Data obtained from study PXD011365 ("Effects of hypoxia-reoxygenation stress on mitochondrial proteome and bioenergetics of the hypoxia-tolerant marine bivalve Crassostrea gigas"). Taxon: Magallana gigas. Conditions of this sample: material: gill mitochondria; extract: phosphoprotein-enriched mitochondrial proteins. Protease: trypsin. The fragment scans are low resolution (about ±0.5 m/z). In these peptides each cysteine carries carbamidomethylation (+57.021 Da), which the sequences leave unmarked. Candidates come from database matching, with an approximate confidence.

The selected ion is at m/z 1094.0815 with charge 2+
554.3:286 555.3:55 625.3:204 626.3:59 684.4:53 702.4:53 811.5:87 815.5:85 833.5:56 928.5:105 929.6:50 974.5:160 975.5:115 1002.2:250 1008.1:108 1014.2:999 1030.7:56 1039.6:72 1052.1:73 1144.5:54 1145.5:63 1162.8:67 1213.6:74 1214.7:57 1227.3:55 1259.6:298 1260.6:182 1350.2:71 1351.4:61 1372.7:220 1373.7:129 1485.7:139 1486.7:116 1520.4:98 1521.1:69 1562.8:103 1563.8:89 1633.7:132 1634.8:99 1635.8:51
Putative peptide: IAPYASVIIN[Deamidated]GIYWAPNAPR
Match probability: 0.85
Not ruled out: none in contention
Molecular formula: C104H155N25O27
Theoretical neutral mass: 2186.1524 Da
Error: -1.8 ppm
Share of listed intensity explained: 63%
Backbone bonds with an ion: 9 of 19
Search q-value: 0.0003
Stretches of unproven order: I1-A2, P3-V7, G11-I12, P16-R20
Peak annotations:
  554.3 y5
  555.3 y5 13C
  625.3 y6
  626.3 y6 13C
  684.4 b7-H2O
  702.4 b7
  811.5 y7
  815.5 b8
  928.5 b9
  929.6 b9 13C
  974.5 y8
  975.5 y8 13C
  1002.2 y18^2
  1144.5 y10
  1213.6 b12
  1214.7 b12 13C
  1259.6 y11
  1260.6 y11 13C
  1372.7 y12
  1373.7 y12 13C
  1485.7 y13
  1486.7 y13 13C
  1562.8 b14
  1563.8 b14 13C
  1633.7 b15
  1634.8 b15 13C